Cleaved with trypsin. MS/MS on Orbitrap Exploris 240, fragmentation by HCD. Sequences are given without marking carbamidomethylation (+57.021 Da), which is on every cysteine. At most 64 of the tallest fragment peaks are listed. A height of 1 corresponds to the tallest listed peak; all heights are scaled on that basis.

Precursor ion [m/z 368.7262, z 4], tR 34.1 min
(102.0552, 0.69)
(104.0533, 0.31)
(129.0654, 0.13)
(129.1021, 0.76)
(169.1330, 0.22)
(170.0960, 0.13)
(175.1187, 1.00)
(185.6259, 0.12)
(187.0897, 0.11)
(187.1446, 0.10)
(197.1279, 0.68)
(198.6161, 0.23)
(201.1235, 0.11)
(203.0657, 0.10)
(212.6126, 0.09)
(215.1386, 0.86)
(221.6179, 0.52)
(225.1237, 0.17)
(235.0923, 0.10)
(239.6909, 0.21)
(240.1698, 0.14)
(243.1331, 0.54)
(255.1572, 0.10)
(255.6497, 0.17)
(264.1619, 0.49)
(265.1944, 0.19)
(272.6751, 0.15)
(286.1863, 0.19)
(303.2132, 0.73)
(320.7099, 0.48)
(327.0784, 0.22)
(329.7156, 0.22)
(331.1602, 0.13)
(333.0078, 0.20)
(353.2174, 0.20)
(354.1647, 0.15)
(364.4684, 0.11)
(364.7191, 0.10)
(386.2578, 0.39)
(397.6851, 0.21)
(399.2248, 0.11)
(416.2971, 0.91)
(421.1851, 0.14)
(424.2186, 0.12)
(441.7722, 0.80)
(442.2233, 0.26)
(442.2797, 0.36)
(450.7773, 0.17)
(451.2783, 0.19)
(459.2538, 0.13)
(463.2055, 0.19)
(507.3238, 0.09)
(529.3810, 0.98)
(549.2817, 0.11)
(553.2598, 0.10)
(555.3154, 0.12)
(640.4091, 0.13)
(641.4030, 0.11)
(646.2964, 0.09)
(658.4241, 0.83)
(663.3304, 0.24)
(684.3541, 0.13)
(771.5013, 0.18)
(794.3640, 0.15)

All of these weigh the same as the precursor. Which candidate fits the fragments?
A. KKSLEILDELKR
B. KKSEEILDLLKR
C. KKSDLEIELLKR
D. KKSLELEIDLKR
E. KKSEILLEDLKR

(C)
Matched b and y ions: 4 for A, 6 for B, 13 for C, 4 for D and 4 for E.

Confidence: 0.99
Peak assignments: 102.0552 (imm E) | 129.1021 (b2 2+) | 175.1187 (y1) | 203.0657 (SD internal) | 215.1386 (LE-CO internal) | 221.6179 (b4-NH3 2+) | 225.1237 (LE-H2O internal) | 240.1698 (b2-NH3) | 243.1331 (LE internal) | 265.1944 (y4 2+) | 286.1863 (y2-NH3) | 303.2132 (y2) | 320.7099 (y5-H2O 2+) | 329.7156 (y5 2+) | 331.1602 (KSD internal) | 364.4684 (precursor-NH3 4+) | 364.7191 (precursor-NH3 4+ isotope) | 386.2578 (y6 2+) | 399.2248 (b7-NH3 2+) | 416.2971 (y3) | 441.7722 (y7-H2O 2+) | 450.7773 (y7 2+) | 451.2783 (y7 2+ isotope) | 459.2538 (b4) | 507.3238 (y8 2+) | 529.3810 (y4) | 555.3154 (b5-NH3) | 640.4091 (y5-H2O) | 641.4030 (y5-NH3) | 658.4241 (y5) | 684.3541 (b6-NH3) | 771.5013 (y6)